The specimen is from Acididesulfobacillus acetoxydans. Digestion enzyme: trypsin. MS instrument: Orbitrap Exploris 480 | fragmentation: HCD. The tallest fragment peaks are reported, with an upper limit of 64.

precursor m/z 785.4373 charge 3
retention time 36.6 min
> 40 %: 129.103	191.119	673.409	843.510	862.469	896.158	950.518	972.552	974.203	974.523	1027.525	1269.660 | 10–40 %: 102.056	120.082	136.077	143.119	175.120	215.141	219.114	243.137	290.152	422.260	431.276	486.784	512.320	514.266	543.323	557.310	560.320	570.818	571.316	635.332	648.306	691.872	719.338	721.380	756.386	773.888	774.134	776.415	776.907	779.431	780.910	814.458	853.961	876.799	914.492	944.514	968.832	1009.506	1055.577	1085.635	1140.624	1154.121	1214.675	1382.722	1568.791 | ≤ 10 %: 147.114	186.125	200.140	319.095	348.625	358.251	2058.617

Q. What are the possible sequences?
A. EILRPGMTELELEGLLEGKAR [99%]

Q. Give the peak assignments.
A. 102.056 = a1; 175.120 = y1; 186.125 = internal GK; 200.140 = internal KA; 215.141 = a2; 243.137 = b2; 422.260 = y8++; 431.276 = y4; 486.784 = y9++; 512.320 = b4; 514.266 = b9++; 543.323 = y10++; 560.320 = y5; 570.818 = b10++; 571.316 = b10++ 13C; 635.332 = b11++; 673.409 = y6; 691.872 = b12++; 756.386 = b13++; 779.431 = y14++; 843.510 = y8; 972.552 = y9; 1009.506 = b9-H2O; 1027.525 = b9; 1085.635 = y10; 1140.624 = b10; 1214.675 = y11; 1269.660 = b11; 1382.722 = b12; 1568.791 = b14

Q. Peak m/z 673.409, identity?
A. m/z 673.409 represents y6, namely the last 6 residues (LEGKAR), charge 1+.

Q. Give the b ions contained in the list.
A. b2, b4, b9, b10, b11, b12, b13 and b14.

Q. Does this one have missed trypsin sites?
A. Cleavage was missed after K19, for a total of 1.